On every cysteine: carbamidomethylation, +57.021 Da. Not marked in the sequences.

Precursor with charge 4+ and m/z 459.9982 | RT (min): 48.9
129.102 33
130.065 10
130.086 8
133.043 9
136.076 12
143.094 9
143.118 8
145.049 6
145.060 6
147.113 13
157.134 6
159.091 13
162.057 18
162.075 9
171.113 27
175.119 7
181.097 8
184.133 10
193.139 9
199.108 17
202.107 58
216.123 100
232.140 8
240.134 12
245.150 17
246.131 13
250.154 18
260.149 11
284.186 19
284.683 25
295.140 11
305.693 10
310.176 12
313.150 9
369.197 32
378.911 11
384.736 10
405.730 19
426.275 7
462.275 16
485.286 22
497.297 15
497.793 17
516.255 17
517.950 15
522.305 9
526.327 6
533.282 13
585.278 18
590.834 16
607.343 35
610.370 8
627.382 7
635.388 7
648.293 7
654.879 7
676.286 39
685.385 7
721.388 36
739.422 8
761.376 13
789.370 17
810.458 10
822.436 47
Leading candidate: DGINEKWALAELKHGR (0.99)
Calculated mass: 1835.9642 Da; Backbone bonds with an ion: 12 of 15; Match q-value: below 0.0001; From protein: Light harvesting complex protein (LHCP33, D8LKC5); Observed mass: 1835.964 Da
Fragment ions: 145.060 = a(2), 159.091 = imm W, 175.119 = y(1), 232.140 = y(2), 305.693 = y(5)²⁺, 369.197 = y(3), 405.730 = y(7)²⁺, 462.275 = y(8)²⁺, 497.297 = y(4), 497.793 = y(9)²⁺, 517.950 = y(13)³⁺, 590.834 = y(10)²⁺, 654.879 = y(11)²⁺, 739.422 = y(6), 810.458 = y(7)

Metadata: Sample from Ectocarpus siliculosus. The study surveys histone post-translational modifications in the brown alga Ectocarpus by mass spectrometry of gel-purified histones. It combines this census with ChIP-seq and RNA-seq of sporophyte and gametophyte generations to relate histone marks to generation-biased gene expression. The deposited runs are identification runs. Conditions of this sample: strain: Ec32; material: histones from isolated nuclei; extract: acid-extracted histones, SDS-PAGE gel band, protease digest. The protease here was trypsin. The measurements used Q Exactive HF-X as the mass spectrometer and HCD for fragmentation.